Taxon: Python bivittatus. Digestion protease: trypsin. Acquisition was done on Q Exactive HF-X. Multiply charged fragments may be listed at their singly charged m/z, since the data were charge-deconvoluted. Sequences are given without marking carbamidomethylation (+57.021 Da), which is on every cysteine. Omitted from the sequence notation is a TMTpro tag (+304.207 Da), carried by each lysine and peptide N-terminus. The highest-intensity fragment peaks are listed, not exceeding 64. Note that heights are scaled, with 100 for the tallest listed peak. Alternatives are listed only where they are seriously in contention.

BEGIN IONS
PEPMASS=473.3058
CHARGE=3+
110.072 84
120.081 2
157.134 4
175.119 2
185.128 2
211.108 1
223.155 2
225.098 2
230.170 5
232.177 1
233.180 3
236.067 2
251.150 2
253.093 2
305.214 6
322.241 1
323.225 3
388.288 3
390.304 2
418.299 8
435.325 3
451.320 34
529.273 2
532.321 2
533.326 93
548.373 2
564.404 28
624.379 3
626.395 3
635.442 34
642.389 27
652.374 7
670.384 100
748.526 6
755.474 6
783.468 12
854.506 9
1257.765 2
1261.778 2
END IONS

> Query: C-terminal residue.
Lysine [K].

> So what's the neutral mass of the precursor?
1416.896 Da, found by subtracting 1.00728 from the m/z and multiplying the difference by 3.

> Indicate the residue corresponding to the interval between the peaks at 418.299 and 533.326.
Gap 115.027: aspartate (D), residue mass 115.027.

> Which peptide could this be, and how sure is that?
LDHLALK, probability 0.99

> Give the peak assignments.
110.072 imm H, 157.134 internal LA-28, 185.128 internal LA, 223.155 internal HL-28, 225.098 internal DH-28, 251.150 internal HL, 253.093 internal DH, 305.214 intact tag, 390.304 a1, 418.299 b1, 451.320 y1, 533.326 b2, 564.404 y2, 635.442 y3, 642.389 a3, 652.374 b3-18, 670.384 b3, 748.526 y4, 755.474 a4, 783.468 b4, 854.506 b5